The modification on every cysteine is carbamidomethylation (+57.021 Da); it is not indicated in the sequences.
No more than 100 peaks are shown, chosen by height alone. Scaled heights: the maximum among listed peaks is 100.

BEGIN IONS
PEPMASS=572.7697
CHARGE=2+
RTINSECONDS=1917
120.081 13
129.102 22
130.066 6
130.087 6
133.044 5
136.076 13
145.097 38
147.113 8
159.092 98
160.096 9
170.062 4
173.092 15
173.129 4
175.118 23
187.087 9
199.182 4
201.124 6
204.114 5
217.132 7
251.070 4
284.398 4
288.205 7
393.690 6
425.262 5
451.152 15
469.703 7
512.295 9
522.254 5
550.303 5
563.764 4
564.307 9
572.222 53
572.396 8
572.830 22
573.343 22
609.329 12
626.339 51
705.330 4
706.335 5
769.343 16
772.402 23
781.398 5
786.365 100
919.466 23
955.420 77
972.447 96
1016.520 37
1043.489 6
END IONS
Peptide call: TAWCNSHLR (prob. 99%)
PTMs: only the fixed ones
Formula: C48H73N17O14S
Theoretical neutral mass: 1143.5244 Da
Bonds covered: 8 of 8
Neutral mass: 1143.525 Da
Interpreted peaks: imm(C(cam)) = 133.044; a2 = 145.097; imm(W) = 159.092; imm(W) isotope = 160.096; b2 = 173.092; y1 = 175.118; y2 = 288.205; y6(2+) = 393.690; y3 = 425.262; y4 = 512.295; y8(2+) = 522.254; precursor-18(2+) = 563.764; y5 = 626.339; y6-17 = 769.343; y6 = 786.365; y7-17 = 955.420; y7 = 972.447; y8 = 1043.489

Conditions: The sample was sourced from Homo sapiens. The sample: material: laser-microdissected glomeruli (FFPE kidney biopsy). Proteolytic enzyme: trypsin.